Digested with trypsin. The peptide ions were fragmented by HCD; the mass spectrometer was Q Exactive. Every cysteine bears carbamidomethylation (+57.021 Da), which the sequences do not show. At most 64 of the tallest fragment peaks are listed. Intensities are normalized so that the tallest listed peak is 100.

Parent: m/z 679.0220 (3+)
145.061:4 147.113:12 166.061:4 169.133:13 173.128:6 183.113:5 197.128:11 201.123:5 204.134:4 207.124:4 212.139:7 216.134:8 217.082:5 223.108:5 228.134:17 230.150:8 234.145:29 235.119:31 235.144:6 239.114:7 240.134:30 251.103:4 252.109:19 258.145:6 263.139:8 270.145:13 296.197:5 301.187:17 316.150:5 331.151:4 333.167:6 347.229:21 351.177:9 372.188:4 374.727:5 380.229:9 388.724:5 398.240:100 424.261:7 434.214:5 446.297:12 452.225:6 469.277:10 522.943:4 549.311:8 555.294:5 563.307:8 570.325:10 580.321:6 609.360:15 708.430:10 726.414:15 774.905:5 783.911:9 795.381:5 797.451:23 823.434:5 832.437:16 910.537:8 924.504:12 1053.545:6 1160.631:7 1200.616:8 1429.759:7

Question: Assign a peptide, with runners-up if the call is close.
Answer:
  GSINPHTKFESEVYVLSK | almost certain

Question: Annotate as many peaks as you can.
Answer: {"147.113": "y1", "234.145": "y2", "347.229": "y3", "446.297": "y4", "609.360": "y5", "708.430": "y6", "924.504": "y8", "1053.545": "y9", "1200.616": "y10", "1429.759": "y12", "783.911": "y13++", "832.437": "y14++", "145.061": "b2", "258.145": "b3", "372.188": "b4", "795.381": "b14++", "216.134": "y2-H2O", "774.905": "y13-H2O++", "823.434": "y14-H2O++", "240.134": "b3-H2O", "230.150": "a3", "316.150": "internal SEV"}
Apparently also in the isolation window: HNVTKPVVSYIAGVTAPPGK/3 at m/z 679.05, with y2 204.134, b2 252.109, y3 301.187, b3 351.177, y4 398.240, b4 452.225, y5 469.277, y6 570.325, b5 580.321, y8 726.414, y9 797.451, y10 910.537, y12 1160.631